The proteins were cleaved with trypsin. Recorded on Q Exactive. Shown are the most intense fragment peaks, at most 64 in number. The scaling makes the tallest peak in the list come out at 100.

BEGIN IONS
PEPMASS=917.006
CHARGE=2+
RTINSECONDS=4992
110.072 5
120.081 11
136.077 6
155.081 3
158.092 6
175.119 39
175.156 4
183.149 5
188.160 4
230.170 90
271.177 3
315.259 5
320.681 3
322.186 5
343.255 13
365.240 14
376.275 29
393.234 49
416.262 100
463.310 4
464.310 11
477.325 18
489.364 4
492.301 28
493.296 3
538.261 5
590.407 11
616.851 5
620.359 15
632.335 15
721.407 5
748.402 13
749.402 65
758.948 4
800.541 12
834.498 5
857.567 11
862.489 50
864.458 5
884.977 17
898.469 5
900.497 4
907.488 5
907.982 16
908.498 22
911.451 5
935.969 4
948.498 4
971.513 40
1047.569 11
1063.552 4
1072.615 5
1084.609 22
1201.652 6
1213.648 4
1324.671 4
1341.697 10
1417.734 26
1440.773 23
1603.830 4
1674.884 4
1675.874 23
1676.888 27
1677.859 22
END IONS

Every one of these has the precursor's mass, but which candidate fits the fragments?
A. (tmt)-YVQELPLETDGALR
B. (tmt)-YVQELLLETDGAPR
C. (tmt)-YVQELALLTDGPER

Answer: A

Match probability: 99%
Explained peaks: y(1) +R = 175.119 | y(4) +GAL = 416.262 | y(6) +TD = 632.335 | y(9) +PLE = 971.513 | y(10) +L = 1084.609 | y(11) +E = 1213.648 | y(12) +Q = 1341.697 | y(13) +V = 1440.773 | b(1) +(tmt)-Y = 393.234 | b(2) +V = 492.301 | b(3) +Q = 620.359 | b(4) +E = 749.402 | b(5) +L = 862.489 | b(7) +PL = 1072.615 | b(8) +E = 1201.652 | b(10) +TD = 1417.734 | y(1)-17 = 158.092 | y(2)-17 = 271.177 | y(12)-17 = 1324.671 | a(1) = 365.240 | a(2) = 464.310 | a(4) = 721.407 | precursor-17^2 = 908.498 | immonium Y = 136.077 | intact tag = 230.170